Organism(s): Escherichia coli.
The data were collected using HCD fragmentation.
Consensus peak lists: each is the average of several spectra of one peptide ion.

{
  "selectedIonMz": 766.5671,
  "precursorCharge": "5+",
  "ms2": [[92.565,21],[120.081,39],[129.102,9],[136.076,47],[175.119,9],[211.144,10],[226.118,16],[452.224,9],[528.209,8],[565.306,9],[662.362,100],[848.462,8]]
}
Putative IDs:
1. KTLVYCSEGSPEGFNPQLFTSGTTYDASSVPLYNR - 60%
Fragment ions: y1 = 175.119; y3 = 452.224; y4 = 565.306; y5 = 662.362; y7 = 848.462; int(PL) = 211.144; int(PQ) = 226.118; imm. F = 120.081; imm. Y = 136.076